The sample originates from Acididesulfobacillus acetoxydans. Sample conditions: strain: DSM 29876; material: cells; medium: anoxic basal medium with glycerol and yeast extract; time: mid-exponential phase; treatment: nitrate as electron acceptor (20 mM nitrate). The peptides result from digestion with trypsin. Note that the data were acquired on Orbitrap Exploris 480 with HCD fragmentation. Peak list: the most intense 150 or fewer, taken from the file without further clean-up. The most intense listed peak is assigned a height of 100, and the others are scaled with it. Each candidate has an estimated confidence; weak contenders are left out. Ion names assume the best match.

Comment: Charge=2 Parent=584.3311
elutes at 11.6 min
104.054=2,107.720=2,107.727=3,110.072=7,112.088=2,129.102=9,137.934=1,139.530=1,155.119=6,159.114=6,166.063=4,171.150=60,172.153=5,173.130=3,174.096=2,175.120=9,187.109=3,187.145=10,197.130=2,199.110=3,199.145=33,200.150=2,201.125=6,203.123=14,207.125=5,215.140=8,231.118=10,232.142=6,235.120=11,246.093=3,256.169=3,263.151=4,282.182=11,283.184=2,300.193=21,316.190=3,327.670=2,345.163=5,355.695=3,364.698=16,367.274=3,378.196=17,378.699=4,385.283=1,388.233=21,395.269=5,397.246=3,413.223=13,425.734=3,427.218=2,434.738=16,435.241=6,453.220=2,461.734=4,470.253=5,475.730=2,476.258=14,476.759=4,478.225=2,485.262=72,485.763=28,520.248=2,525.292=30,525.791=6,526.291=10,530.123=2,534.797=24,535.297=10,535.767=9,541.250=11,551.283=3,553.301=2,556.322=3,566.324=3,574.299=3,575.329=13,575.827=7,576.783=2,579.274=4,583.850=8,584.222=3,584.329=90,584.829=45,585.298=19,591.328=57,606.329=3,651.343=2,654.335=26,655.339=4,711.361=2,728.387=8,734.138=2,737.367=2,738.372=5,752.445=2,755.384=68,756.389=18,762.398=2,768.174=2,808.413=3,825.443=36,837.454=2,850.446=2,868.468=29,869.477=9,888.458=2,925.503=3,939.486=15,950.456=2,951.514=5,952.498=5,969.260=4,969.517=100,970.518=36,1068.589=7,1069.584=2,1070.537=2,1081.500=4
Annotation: 110.072 -> H immonium; 112.088 -> R-NH3 immonium; 171.150 -> a2; 172.153 -> a2 isotope; 173.130 -> int. VT-CO; 175.120 -> y1; 187.145 -> int. TL-CO; 197.130 -> int. TL-H2O; 199.145 -> b2; 200.150 -> b2 isotope; 201.125 -> int. VT; 215.140 -> int. TL; 232.142 -> y2; 263.151 -> y5^2+; 282.182 -> b3-H2O; 283.184 -> b3-H2O isotope; 300.193 -> b3; 316.190 -> int. TLT; 327.670 -> y6^2+; 378.196 -> y7^2+; 378.699 -> y7^2+ isotope; 388.233 -> y4; 395.269 -> b4-H2O; 425.734 -> y8-H2O^2+; 434.738 -> y8^2+; 435.241 -> y8^2+ isotope; 476.258 -> y9-H2O^2+; 476.759 -> y9-H2O^2+ isotope; 485.262 -> y9^2+; 485.763 -> y9^2+ isotope; 525.292 -> y5; 526.291 -> y5 isotope; 534.797 -> y10^2+; 535.297 -> y10^2+ isotope; 575.329 -> precursor-H2O^2+; 575.827 -> precursor-H2O^2+ isotope; 584.329 -> precursor^2+; 584.829 -> precursor^2+ isotope; 654.335 -> y6; 655.339 -> y6 isotope; 737.367 -> y7-H2O; 755.384 -> y7; 756.389 -> y7 isotope; 837.454 -> b8; 868.468 -> y8; 869.477 -> y8 isotope; 951.514 -> y9-H2O; 952.498 -> y9-NH3; 969.517 -> y9; 970.518 -> y9 isotope; 1068.589 -> y10; 1069.584 -> y10 isotope
Candidates, best first:
- VVTLTEHGVGR: 99%
Formula: C50H86N16O16
Calculated mass: 1166.6408 Da
Error: +5.9 ppm
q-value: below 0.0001
Protein: Protein translocase subunit SecA (secA, A0ABM9R9V2)
Location: 260-270
Species: Acididesulfobacillus acetoxydans
Measured neutral mass: 1166.648 Da
Order not shown by the fragments: none
Apparently also in the isolation window: VMNPHPFTAR (2+, m/z 585.30): 231.118 -> b2; 345.163 -> b3; 579.274 -> b5; 591.328 -> y5; 728.387 -> y6; 825.443 -> y7; 939.486 -> y8